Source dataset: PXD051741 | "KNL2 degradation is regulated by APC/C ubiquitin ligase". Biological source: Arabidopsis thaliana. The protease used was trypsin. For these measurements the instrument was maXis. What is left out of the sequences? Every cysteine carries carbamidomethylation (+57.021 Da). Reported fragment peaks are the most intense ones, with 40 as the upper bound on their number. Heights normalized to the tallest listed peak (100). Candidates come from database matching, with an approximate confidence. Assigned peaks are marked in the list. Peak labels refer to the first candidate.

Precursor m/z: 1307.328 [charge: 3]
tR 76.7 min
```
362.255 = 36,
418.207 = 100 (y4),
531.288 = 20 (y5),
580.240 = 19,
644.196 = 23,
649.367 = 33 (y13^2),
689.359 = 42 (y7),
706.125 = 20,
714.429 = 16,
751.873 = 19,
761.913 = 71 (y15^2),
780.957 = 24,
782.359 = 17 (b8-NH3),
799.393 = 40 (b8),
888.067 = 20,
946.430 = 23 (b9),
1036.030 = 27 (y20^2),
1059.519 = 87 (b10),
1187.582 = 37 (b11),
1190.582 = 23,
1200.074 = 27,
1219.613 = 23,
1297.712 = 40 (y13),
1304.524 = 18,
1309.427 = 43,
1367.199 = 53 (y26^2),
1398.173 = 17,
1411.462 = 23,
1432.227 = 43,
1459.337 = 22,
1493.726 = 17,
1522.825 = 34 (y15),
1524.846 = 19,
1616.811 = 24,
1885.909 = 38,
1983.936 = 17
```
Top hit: ENISNAAVM[Oxidation]IQPSLTTYSFNSLPQPALLDVASIGADR (90%)
Modifications: oxidation on M9
Chemical formula: C171H275N45O58S
Intensity explained: 54%
Order not shown by the fragments: E1-V8, P12-Y17, S18-L22, P23-Q24, P25-V30, A31-S32, G34-R37